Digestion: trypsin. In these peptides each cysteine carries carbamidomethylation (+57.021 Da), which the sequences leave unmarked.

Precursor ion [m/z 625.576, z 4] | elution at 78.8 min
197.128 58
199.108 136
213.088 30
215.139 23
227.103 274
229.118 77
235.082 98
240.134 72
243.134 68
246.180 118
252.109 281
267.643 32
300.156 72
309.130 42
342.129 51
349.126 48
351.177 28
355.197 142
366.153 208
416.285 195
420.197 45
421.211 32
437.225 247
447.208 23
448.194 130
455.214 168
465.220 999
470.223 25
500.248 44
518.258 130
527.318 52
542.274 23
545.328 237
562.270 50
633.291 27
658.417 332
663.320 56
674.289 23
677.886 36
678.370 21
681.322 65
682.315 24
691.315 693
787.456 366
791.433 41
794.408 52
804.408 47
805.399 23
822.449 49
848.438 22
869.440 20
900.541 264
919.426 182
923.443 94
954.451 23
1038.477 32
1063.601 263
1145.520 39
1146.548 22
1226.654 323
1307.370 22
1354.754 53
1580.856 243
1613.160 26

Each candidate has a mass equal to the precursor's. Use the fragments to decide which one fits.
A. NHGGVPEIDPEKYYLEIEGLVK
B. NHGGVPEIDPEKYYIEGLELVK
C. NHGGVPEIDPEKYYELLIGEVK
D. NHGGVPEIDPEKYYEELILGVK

Answer: A

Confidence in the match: firm
Assigned peaks: 197.128 (int(VP)); 199.108 (int(PE-CO)); 213.088 (int(DP)); 215.139 (int(EI-CO)); 227.103 (int(PE)); 229.118 (int(ID)); 235.082 (b2-NH3+); 243.134 (int(EI)); 246.180 (y2+); 252.109 (b2+); 300.156 (int(IEG)); 309.130 (b3+); 342.129 (int(DPE)); 349.126 (b4-NH3+); 351.177 (int(HGGV)); 355.197 (int(PEK)); 366.153 (b4+); 416.285 (y4+); 437.225 (a5+); 447.208 (b5-H2O+); 448.194 (b5-NH3+); 455.214 (int(PEID)); 465.220 (b5+); 470.223 (int(DPEK)); 518.258 (int(PEKY)); 527.318 (y5-H2O+); 545.328 (y5+); 562.270 (b6+); 658.417 (y6+); 663.320 (a7+); 674.289 (b7-NH3+); 677.886 (y11++); 681.322 (int(PEKYY)); 691.315 (b7+); 787.456 (y7+); 794.408 (int(PEKYYL)); 804.408 (b8+); 848.438 (y14++); 900.541 (y8+); 919.426 (b9+); 1063.601 (y9+); 1145.520 (b11+); 1226.654 (y10+); 1354.754 (y11+); 1580.856 (y13+)